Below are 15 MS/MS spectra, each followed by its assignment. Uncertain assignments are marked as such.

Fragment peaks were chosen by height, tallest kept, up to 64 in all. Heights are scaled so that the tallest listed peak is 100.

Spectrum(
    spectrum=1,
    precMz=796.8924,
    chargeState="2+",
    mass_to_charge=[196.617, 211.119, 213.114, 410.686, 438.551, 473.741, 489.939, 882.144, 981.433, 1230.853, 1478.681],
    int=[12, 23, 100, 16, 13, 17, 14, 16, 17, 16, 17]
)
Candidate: ARPPEEGEDSRPPR
Match probability: 0.60
Could also be: another sequence or form, probability 0.40
Fragment assignments: 211.119 b2-NH3+ | 981.433 b9+

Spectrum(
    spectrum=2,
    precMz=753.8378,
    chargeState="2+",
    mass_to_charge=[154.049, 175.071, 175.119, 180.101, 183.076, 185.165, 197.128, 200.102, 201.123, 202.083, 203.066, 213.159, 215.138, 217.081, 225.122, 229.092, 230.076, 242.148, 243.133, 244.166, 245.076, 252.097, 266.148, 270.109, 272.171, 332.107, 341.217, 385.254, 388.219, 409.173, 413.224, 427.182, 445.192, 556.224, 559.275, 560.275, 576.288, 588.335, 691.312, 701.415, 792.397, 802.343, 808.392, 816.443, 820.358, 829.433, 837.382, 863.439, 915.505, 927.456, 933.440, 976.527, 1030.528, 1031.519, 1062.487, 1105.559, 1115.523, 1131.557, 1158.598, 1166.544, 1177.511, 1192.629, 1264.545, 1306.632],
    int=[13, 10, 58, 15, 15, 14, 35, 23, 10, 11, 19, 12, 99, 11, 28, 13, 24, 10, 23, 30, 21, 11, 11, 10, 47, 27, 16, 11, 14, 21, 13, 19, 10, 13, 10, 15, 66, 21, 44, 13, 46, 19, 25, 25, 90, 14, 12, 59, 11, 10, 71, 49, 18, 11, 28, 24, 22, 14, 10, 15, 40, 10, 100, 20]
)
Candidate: ELSDEIEDYTHR
Match probability: 0.99
PTMs: none; Formula: C63H95N17O26; Organism: Homo sapiens; Residues whose order the peaks leave open: E1-L2, T10-H11
Fragment assignments: 175.071 int(SD-CO) | 175.119 y1+ | 201.123 int(LS) | 203.066 int(SD) | 215.138 a2+ | 217.081 int(DE-CO) | 225.122 b2-H2O+ | 243.133 b2+ | 245.076 int(DE) | 332.107 int(SDE) | 413.224 y3+ | 427.182 b4-H2O+ | 445.192 b4+ | 556.224 b5-H2O+ | 576.288 y4+ | 691.312 y5+ | 802.343 y6-H2O+ | 820.358 y6+ | 933.440 y7+ | 1062.487 y8+ | 1177.511 y9+ | 1264.545 y10+

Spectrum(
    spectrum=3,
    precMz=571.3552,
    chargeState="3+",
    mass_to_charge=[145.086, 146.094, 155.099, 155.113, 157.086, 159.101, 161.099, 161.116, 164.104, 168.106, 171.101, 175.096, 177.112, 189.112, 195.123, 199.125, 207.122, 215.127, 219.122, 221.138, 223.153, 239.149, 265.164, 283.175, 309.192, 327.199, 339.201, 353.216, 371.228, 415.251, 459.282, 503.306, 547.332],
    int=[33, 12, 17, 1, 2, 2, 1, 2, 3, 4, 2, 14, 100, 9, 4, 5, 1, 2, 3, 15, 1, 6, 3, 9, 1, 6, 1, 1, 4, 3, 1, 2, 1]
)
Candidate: (+42.01)-KLSLVAAMLLLLSAAR
Match probability: 0.40
Could also be: K(+42.01)LSLVAAMLLLLSAAR, probability 0.15; another sequence or form, probability 0.45
Fragment assignments, taking the likeliest candidate: 159.101 y3++ | 177.112 b3-H2O++ | 353.216 b3-H2O+ | 371.228 b3+

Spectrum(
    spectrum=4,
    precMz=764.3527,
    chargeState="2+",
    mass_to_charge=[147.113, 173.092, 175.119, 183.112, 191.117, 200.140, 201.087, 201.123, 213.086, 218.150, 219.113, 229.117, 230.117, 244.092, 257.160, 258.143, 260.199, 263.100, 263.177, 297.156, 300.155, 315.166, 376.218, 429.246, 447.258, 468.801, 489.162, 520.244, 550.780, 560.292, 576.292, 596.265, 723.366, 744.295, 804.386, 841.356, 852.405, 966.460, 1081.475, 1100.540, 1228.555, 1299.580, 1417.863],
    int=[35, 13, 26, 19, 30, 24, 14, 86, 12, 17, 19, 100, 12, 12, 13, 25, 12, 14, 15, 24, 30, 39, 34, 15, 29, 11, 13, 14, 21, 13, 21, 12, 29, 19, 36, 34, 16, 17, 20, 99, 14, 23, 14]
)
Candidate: VEAFDNEFEATQK
Match probability: 0.99
PTMs: none; Formula: C67H98N16O25; Organism: Homo sapiens; Residues whose order the peaks leave open: V1-E2, T11-Q12
Fragment assignments: 147.113 y1+ | 173.092 int(AT) | 191.117 int(AF-CO) | 201.087 int(EA) | 201.123 a2+ | 219.113 int(AF) | 229.117 b2+ | 244.092 int(NE) | 257.160 y2-H2O+ | 258.143 y2-NH3+ | 263.100 int(FD) | 300.155 b3+ | 376.218 y3+ | 429.246 y4-H2O+ | 447.258 y4+ | 576.292 y5+ | 723.366 y6+ | 852.405 y7+ | 966.460 y8+ | 1081.475 y9+ | 1228.555 y10+ | 1299.580 y11+

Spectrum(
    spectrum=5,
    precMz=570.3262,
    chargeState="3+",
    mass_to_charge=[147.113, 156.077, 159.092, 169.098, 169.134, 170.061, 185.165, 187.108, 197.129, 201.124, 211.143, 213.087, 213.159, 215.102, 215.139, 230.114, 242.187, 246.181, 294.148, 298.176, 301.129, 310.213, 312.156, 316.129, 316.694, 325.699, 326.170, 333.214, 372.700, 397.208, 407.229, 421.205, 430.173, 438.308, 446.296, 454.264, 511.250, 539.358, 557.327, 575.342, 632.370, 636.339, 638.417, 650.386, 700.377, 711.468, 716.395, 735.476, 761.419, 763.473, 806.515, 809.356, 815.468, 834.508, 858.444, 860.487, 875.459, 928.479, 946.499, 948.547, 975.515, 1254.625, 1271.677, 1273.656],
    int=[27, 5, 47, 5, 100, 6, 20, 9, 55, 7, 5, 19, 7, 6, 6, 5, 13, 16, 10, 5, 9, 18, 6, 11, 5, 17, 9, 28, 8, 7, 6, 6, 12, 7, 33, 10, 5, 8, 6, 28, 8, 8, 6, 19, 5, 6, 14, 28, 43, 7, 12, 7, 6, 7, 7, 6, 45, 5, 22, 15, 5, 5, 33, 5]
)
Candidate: VPIKWM(+15.99)ALESILHR
Match probability: 0.50
Could also be: another sequence or form, probability 0.50
Fragment assignments: 159.092 Imm-W | 169.134 a2+ | 197.129 b2+ | 211.143 b4-NH3++ | 310.213 b3+ | 438.308 b4+ | 636.339 y10++ | 700.377 y11++ | 1254.625 y10-NH3+ | 1271.677 y10+

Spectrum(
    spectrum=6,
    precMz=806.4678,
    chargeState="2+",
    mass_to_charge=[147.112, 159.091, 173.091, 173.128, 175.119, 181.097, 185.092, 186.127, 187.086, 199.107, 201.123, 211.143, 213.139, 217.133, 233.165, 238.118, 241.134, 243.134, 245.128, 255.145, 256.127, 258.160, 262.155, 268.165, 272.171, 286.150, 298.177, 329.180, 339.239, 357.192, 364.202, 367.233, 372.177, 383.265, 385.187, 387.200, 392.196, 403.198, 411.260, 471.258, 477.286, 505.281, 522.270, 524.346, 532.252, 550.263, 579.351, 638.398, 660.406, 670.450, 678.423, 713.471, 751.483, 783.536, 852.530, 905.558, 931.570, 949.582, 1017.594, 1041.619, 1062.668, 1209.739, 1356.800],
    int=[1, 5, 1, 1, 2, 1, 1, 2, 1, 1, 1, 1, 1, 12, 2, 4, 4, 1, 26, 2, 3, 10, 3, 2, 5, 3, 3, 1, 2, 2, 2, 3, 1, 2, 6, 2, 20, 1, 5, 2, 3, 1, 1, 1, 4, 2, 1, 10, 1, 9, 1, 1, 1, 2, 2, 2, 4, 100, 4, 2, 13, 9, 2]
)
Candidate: SAPFFIPTIPGLVPR
Match probability: 0.98
PTMs: none; Formula: C79H122N18O18; Organism: Homo sapiens; Residues whose order the peaks leave open: S1-P3, P10-V13
Fragment assignments: 175.119 y1+ | 181.097 int(PT-H2O) | 199.107 int(PT) | 211.143 int(IP) | 217.133 int(PF-CO) | 238.118 b3-H2O+ | 245.128 int(PF) | 255.145 y2-NH3+ | 256.127 b3+ | 268.165 int(IPG) | 272.171 y2+ | 367.233 int(PGLV) | 385.187 b4-H2O+ | 392.196 int(PFF) | 403.198 b4+ | 505.281 int(PFFI) | 522.270 a5+ | 532.252 b5-H2O+ | 550.263 b5+ | 579.351 int(PTIPGL) | 638.398 y6+ | 751.483 y7+ | 852.530 y8+ | 931.570 y9-H2O+ | 949.582 y9+ | 1062.668 y10+ | 1209.739 y11+ | 1356.800 y12+

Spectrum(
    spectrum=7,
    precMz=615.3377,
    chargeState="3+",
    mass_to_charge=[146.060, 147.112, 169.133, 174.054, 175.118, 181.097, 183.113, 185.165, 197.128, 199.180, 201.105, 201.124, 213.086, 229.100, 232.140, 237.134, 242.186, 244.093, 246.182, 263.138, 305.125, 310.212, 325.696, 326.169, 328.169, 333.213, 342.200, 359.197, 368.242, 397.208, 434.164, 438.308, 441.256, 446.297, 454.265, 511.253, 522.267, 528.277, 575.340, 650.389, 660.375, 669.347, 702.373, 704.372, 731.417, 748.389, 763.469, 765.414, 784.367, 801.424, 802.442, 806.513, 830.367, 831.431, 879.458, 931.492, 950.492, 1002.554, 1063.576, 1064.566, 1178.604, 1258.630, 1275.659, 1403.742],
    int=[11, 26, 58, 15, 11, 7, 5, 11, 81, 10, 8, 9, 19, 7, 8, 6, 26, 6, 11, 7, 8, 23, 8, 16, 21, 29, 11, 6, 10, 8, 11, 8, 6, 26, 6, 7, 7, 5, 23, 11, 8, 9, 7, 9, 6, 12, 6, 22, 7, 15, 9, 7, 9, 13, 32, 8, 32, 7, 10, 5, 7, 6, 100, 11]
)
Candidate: VHLMVHNLVPPFLDGR
Match probability: 0.90
PTMs: none; Formula: C85H134N24O20S; Organism: Homo sapiens; Residues whose order the peaks leave open: V1-H2, L3-H6, L8-V9, P11-D14
Fragment assignments: 175.118 y1+ | 232.140 y2+ | 237.134 b2+ | 359.197 b6++ | 704.372 y6+ | 801.424 y7+ | 831.431 b7+

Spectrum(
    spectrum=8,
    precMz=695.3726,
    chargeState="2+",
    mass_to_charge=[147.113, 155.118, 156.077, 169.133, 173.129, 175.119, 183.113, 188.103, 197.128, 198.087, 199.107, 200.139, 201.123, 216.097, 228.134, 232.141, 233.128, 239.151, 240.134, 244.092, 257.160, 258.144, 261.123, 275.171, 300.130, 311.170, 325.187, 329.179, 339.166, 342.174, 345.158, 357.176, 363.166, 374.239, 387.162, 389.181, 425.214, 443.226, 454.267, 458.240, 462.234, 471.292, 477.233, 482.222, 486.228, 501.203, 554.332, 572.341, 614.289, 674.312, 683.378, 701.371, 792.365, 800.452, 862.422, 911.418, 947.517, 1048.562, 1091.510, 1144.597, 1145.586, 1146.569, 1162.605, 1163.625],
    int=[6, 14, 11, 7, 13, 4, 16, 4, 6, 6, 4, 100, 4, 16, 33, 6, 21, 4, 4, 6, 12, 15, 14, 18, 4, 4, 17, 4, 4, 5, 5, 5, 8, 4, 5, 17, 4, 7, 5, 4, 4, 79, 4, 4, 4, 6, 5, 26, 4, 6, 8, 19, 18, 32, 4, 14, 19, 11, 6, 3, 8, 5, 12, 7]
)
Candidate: NINTFVETPVQK
Match probability: 0.99
PTMs: none; Formula: C62H100N16O20; Organism: Homo sapiens; Residues whose order the peaks leave open: N1-I2
Fragment assignments: 147.113 y1+ | 169.133 int(PV-CO) | 188.103 int(NT-CO) | 197.128 int(PV) | 198.087 int(NT-H2O) | 199.107 int(TP) | 200.139 a2+ | 216.097 int(NT) | 228.134 b2+ | 257.160 y2-H2O+ | 258.144 y2-NH3+ | 275.171 y2+ | 311.170 int(INT-H2O) | 325.187 int(PVQ) | 329.179 int(INT) | 342.174 b3+ | 345.158 int(NTF-H2O) | 363.166 int(NTF) | 374.239 y3+ | 425.214 b4-H2O+ | 443.226 b4+ | 454.267 y4-NH3+ | 462.234 int(NTFV) | 471.292 y4+ | 477.233 int(TFVE) | 554.332 y5-H2O+ | 572.341 y5+ | 683.378 y6-H2O+ | 701.371 y6+ | 800.452 y7+ | 947.517 y8+ | 1048.562 y9+ | 1144.597 y10-H2O+ | 1145.586 y10-NH3+ | 1162.605 y10+

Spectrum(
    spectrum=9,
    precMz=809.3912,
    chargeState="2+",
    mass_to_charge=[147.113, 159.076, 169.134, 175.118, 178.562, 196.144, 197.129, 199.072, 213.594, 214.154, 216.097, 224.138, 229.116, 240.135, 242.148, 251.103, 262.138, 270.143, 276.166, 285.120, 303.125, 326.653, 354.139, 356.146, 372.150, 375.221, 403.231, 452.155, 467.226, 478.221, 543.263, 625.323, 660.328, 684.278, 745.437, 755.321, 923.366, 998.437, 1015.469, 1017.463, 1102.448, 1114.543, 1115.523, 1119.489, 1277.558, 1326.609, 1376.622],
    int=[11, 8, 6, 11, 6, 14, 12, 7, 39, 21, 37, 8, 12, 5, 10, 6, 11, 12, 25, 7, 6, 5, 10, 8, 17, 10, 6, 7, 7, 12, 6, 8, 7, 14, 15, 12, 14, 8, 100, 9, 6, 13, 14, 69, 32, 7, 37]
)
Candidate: QIVGTPVNSEDSDTR
Match probability: 0.99
PTMs: none; Formula: C65H108N20O28; Organism: Homo sapiens; Residues whose order the peaks leave open: Q1-I2, G4-T5, P6-V7, N8-D11, S12-D13
Fragment assignments: 175.118 y1+ | 214.154 a2+ | 224.138 b2-H2O+ | 242.148 b2+ | 276.166 y2+ | 478.221 y4+ | 923.366 y8+ | 1102.448 y10-NH3+ | 1119.489 y10+ | 1277.558 y12+ | 1376.622 y13+

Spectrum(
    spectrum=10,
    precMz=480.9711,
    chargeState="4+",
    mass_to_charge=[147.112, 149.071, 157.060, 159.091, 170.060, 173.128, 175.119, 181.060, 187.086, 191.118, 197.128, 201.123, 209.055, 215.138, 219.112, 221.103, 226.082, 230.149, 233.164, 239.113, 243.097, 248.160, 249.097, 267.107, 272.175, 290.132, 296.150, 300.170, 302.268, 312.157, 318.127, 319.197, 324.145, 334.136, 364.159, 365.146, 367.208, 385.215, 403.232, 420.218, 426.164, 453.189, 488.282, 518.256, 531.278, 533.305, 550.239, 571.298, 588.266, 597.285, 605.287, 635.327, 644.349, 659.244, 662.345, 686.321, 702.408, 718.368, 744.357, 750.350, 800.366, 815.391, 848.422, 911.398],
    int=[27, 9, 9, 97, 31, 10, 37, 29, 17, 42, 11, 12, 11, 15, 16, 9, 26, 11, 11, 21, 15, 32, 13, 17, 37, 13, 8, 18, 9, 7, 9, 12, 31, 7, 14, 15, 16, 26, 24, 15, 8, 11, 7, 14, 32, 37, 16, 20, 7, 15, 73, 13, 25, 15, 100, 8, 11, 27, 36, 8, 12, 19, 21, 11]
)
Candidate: ENSPEHWLQNDWHTK
Match probability: 0.90
PTMs: none; Formula: C85H117N25O27; Organism: Homo sapiens; Residues whose order the peaks leave open: E1-Q9
Fragment assignments: 147.112 y1+ | 159.091 Imm-W | 226.082 b2-H2O+ | 230.149 y2-H2O+ | 248.160 y2+ | 364.159 int(PEH) | 367.208 y3-H2O+ | 385.215 y3+ | 453.189 int(EHW) | 550.239 int(PEHW) | 571.298 y4+ | 605.287 y9-H2O++ | 686.321 y5+ | 800.366 y6+ | 911.398 y7-NH3+

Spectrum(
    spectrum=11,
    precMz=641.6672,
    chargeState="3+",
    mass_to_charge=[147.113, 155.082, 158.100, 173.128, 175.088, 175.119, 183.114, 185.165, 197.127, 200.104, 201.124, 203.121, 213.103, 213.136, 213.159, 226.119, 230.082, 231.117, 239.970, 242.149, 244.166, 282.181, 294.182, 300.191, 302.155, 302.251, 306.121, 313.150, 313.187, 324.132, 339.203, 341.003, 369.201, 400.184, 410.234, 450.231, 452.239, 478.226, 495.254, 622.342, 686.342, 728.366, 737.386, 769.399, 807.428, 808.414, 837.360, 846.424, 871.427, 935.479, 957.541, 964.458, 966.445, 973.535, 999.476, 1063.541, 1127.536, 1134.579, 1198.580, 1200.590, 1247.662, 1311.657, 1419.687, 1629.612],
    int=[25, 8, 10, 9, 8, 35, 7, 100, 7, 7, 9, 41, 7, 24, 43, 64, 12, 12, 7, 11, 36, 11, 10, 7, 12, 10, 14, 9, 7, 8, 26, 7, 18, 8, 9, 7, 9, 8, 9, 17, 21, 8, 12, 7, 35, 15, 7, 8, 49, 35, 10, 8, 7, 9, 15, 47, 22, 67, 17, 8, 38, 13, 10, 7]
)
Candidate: VLSSPQLAQQGQGLM(+15.99)GHR
Match probability: 0.99
PTMs: oxidation on M15; Formula: C80H135N27O26S; Organism: Homo sapiens; Residues whose order the peaks leave open: V1-L2, S4-Q6, G11-Q12, G13-M15, G16-H17
Fragment assignments: 175.119 y1+ | 185.165 a2+ | 213.159 b2+ | 282.181 b3-H2O+ | 300.191 b3+ | 313.150 int(SPQ) | 313.187 int(QLA) | 339.203 int(PQL) | 369.201 y3+ | 400.184 int(SSPQ) | 452.239 y4-CH4SO+ | 622.342 y6-CH4SO+ | 686.342 y6+ | 871.427 y8+ | 935.479 y9-CH4SO+ | 999.476 y9+ | 1063.541 y10-CH4SO+ | 1127.536 y10+ | 1134.579 y11-CH4SO+ | 1198.580 y11+ | 1247.662 y12-CH4SO+ | 1311.657 y12+

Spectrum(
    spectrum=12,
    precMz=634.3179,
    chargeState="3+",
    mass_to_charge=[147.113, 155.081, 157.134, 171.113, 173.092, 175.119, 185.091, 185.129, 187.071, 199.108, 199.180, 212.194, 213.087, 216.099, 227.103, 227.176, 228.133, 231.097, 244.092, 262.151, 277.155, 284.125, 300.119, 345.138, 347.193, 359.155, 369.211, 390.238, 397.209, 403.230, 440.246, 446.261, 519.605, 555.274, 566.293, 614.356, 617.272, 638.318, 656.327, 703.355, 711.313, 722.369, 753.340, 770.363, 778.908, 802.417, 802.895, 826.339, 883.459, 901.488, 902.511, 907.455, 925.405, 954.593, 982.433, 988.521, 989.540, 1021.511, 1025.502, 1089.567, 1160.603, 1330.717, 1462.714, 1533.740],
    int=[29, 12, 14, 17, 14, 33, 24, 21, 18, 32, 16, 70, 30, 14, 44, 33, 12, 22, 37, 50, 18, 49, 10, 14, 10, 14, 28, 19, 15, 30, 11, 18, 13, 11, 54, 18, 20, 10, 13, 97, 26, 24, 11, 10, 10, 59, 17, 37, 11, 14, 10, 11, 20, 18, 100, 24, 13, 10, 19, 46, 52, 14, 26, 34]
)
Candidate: GGETPEGLATSVVHYGAGAK
Match probability: 0.99
PTMs: none; Formula: C82H129N23O29; Organism: Homo sapiens; Residues whose order the peaks leave open: G1-E3, P5-E6, G7-L8, G16-A19
Fragment assignments: 147.113 y1+ | 216.099 a3+ | 244.092 b3+ | 284.125 int(PEG) | 345.138 b4+ | 397.209 int(PEGL) | 403.230 y5+ | 566.293 y6+ | 703.355 y7+ | 778.908 y16++ | 802.417 y8+ | 901.488 y9+ | 988.521 y10+ | 1089.567 y11+ | 1160.603 y12+ | 1330.717 y14+

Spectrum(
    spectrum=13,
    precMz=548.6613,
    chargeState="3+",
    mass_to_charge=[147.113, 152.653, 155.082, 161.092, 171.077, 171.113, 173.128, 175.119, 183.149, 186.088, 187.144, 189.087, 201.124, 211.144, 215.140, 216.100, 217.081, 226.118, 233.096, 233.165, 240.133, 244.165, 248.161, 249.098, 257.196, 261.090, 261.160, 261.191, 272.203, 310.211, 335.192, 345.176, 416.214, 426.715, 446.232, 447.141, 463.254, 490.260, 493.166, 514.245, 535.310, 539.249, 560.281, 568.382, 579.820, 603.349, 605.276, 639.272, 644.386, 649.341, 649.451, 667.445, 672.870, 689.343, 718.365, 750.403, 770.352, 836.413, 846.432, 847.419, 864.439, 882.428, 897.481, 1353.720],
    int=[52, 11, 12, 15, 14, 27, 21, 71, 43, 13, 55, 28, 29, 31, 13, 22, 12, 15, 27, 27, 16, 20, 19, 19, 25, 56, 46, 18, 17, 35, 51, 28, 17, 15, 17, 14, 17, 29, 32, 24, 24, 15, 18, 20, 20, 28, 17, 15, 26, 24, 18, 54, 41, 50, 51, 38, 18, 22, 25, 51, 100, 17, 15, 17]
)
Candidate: KKPIVTINTNSISTK
Match probability: 0.99
PTMs: none; Formula: C72H130N20O23; Organism: Homo sapiens; Residues whose order the peaks leave open: P3-T6, S11-I12
Fragment assignments: 147.113 y1+ | 248.161 y2+ | 257.196 b2+ | 310.211 int(PIV) | 335.192 y3+ | 416.214 int(TNSI) | 535.310 y5+ | 649.341 y6+ | 649.451 b6-H2O+ | 667.445 b6+ | 750.403 y7+ | 846.432 y8-H2O+ | 847.419 y8-NH3+ | 864.439 y8+

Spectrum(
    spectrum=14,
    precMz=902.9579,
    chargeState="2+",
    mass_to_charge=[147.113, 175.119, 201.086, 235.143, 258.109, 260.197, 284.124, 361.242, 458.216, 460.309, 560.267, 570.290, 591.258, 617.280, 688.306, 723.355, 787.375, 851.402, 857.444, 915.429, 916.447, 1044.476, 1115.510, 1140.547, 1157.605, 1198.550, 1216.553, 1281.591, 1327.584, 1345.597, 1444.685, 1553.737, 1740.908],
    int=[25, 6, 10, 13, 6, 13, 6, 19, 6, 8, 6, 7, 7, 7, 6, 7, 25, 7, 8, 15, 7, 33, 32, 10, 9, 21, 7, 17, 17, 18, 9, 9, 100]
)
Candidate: M(+15.99)SRPEAVQEATEVTLK
Match probability: 0.95
PTMs: oxidation on M1; Formula: C75H129N21O28S; Organism: Homo sapiens; Residues whose order the peaks leave open: M1-E5
Fragment assignments: 147.113 y1+ | 201.086 int(EA) | 258.109 int(QE) | 260.197 y2+ | 361.242 y3+ | 458.216 b8++ | 460.309 y4+ | 617.280 b5+ | 688.306 b6+ | 787.375 b7+ | 915.429 b8+ | 1044.476 b9+ | 1115.510 b10+ | 1198.550 b11-H2O+ | 1216.553 b11+ | 1327.584 b12-H2O+ | 1345.597 b12+ | 1444.685 b13+

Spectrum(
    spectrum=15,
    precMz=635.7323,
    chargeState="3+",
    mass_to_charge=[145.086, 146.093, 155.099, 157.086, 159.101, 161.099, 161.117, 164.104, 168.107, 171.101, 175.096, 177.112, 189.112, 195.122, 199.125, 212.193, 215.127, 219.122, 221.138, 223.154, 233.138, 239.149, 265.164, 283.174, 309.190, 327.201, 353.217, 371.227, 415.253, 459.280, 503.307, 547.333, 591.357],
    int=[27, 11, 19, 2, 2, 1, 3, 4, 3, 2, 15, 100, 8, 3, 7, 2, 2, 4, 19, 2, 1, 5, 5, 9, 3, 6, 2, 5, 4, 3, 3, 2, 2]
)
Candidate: SGLITIVVLLGIAFVVYK
Match probability: 0.60
Could also be: another sequence or form, probability 0.40
Fragment assignments: 353.217 b4-H2O+ | 371.227 b4+

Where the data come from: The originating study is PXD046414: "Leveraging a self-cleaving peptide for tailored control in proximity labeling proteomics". Source organism: Homo sapiens. Enzyme: trypsin. Instrument used: Q Exactive HF. Note that fragments of known charge are reported as if singly charged.